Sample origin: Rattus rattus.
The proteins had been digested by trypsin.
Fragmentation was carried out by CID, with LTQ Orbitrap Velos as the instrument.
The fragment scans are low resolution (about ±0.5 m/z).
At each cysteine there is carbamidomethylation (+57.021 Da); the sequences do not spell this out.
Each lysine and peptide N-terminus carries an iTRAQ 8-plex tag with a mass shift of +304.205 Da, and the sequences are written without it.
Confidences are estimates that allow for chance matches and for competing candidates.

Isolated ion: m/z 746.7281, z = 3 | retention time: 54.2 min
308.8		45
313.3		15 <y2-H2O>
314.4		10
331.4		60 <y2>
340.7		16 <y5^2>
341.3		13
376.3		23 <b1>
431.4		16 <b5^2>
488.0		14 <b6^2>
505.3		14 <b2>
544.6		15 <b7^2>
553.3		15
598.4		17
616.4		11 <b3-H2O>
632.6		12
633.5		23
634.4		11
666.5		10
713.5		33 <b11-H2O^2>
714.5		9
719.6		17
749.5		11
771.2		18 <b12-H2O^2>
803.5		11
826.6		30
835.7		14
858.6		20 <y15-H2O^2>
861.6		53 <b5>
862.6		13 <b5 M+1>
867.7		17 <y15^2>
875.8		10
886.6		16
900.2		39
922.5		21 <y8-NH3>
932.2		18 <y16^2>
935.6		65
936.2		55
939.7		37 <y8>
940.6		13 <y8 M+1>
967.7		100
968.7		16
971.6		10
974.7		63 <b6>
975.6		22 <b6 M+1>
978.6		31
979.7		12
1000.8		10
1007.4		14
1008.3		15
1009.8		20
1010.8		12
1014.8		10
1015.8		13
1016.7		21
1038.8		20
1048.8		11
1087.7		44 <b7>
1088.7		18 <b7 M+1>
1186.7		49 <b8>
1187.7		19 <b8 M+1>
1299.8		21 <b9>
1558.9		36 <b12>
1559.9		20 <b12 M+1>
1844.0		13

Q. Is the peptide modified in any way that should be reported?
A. The answer is yes: oxidation on M13.

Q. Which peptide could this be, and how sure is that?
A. AEENLLLVLGSDM(+15.99)SDRR, firm, 99%